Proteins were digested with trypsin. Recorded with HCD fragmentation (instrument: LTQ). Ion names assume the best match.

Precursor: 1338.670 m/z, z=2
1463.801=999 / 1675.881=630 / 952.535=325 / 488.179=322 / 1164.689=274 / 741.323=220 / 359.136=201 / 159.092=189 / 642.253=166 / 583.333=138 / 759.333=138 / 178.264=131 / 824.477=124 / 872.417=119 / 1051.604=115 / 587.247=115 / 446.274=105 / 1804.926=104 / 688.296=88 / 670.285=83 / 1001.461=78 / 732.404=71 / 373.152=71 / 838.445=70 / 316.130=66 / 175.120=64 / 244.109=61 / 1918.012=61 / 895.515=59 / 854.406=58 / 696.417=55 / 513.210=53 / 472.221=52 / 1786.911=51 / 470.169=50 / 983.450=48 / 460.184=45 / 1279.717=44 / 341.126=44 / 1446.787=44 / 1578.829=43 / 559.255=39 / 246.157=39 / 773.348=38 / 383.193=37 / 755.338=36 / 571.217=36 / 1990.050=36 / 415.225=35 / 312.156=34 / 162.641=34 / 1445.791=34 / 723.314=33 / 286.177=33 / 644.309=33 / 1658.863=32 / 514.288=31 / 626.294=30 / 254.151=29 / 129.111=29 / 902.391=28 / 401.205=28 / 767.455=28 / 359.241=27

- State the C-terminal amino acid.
  Arginine (R).

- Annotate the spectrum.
  1463.801 y15 | 1675.881 y17 | 952.535 y10 | 488.179 b4 | 1164.689 y12 | 741.323 b7-H2O | 359.136 b3 | 159.092 W immonium | 583.333 y5 | 759.333 b7 | 824.477 y8 | 872.417 b8 | 1051.604 y11 | 587.247 b5 | 446.274 y4 | 1804.926 y18 | 688.296 b6 | 670.285 b6-H2O | 1001.461 b9 | 732.404 y15++ | 373.152 internal GWE | 838.445 y17++ | 316.130 internal WE | 175.120 y1 | 244.109 internal GW | 1918.012 y19 | 895.515 y9 | 854.406 b8-H2O | 696.417 y6 | 472.221 internal GWEV | 1786.911 y18-H2O | 470.169 b4-H2O | 983.450 b9-H2O | 460.184 a4 | 1279.717 y13 | 341.126 b3-H2O | 1446.787 y15-NH3 | 1578.829 y16 | 559.255 a5 | 246.157 y2 | 1445.791 y15-H2O | 286.177 internal TAL | 1658.863 y17-NH3 | 401.205 internal EVTA | 767.455 y7 | 359.241 y3

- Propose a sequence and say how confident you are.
  DGWEVTALEPDPSDLVGAGAIHSLAR (prob. 0.99)

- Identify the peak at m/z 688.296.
  m/z 688.296 is due to b6, that is, the first 6 residues (DGWEVT), charge 1+.